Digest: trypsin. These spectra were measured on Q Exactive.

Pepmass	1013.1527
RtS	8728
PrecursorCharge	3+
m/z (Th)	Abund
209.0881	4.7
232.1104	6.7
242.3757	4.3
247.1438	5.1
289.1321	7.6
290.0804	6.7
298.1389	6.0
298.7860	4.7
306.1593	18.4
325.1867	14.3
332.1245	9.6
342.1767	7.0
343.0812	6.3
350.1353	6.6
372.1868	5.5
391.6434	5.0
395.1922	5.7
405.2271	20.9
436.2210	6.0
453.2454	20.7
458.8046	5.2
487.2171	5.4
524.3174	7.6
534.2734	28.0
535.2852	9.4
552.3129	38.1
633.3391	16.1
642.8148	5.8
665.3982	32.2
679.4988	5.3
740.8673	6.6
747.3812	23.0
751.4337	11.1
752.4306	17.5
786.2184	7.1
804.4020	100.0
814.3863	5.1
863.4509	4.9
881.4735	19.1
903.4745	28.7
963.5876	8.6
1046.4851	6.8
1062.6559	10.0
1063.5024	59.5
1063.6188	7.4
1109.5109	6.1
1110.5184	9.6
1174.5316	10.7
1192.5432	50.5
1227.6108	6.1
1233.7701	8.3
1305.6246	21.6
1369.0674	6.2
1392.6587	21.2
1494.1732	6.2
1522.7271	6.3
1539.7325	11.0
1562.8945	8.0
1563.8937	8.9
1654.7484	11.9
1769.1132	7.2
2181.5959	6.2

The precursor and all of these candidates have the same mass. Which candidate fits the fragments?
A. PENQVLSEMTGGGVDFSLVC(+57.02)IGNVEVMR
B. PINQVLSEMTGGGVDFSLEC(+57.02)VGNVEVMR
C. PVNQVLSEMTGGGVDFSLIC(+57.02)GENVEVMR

B = PINQVLSEMTGGGVDFSLEC(+57.02)VGNVEVMR. Looking at matched b and y ions, we get 6 for A, 20 for B and 5 for C.

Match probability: 99%
Marked peaks: {"289.1321": "y2-NH3", "290.0804": "internal EC(+57.02)", "306.1593": "y2", "325.1867": "b3", "332.1245": "internal DFS-H2O", "342.1767": "internal NQV", "350.1353": "internal DFS", "405.2271": "y3", "436.2210": "b4-NH3", "453.2454": "b4", "524.3174": "a5", "534.2734": "y4", "535.2852": "b5-NH3", "552.3129": "b5", "633.3391": "y5", "665.3982": "b6", "747.3812": "y6", "752.4306": "b7", "804.4020": "y7", "881.4735": "b8", "903.4745": "y8", "1046.4851": "y9-NH3", "1063.5024": "y9", "1174.5316": "y10-H2O", "1192.5432": "y10", "1227.6108": "b12", "1305.6246": "y11", "1392.6587": "y12", "1539.7325": "y13", "1654.7484": "y14"}